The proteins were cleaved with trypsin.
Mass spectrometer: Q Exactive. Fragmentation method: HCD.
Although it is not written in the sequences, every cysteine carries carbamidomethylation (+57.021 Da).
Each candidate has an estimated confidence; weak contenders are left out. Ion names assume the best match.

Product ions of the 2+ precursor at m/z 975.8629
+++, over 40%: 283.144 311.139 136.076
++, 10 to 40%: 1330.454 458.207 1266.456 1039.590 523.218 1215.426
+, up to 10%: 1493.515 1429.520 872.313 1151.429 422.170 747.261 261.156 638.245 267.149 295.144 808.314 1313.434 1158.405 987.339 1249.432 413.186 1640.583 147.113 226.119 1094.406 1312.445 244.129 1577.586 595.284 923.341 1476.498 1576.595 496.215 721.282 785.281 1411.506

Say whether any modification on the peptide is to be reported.
Yes, namely deamidation on N5, oxidation on M11 and deamidation on N15.

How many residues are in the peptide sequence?
Number of residues: 16.

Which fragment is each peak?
[(283.144, "a2"), (311.139, "b2"), (136.076, "Y immonium"), (1330.454, "y12"), (458.207, "b3"), (1266.456, "y12-CH4SO"), (523.218, "y4"), (1215.426, "y11"), (1493.515, "y13"), (1429.520, "y13-CH4SO"), (872.313, "y7"), (1151.429, "y11-CH4SO"), (422.170, "y3"), (747.261, "y13++"), (638.245, "y5"), (267.149, "int(FF-CO)"), (295.144, "int(FF)"), (808.314, "y7-CH4SO"), (1313.434, "y12-NH3"), (1158.405, "y10"), (987.339, "y8"), (1640.583, "y14"), (147.113, "y1"), (1094.406, "y10-CH4SO"), (1312.445, "y12-H2O"), (244.129, "y2-H2O"), (1577.586, "y14-CH4SO iso1"), (923.341, "y8-CH4SO"), (1476.498, "y13-NH3"), (1576.595, "y14-CH4SO"), (721.282, "y6-CH4SO"), (785.281, "y6")]

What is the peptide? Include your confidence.
YFFYN[Deamidated]GGNDSM[Oxidation]DTCN[Deamidated]K (prob. 99%)

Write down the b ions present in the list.
b2 and b3.

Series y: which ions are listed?
y1, y3, y4, y5, y6, y7, y8, y10, y11, y12, y13 and y14.

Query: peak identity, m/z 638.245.
It is y5 at m/z 638.245: the last 5 residues (DTCNK), charge 1+.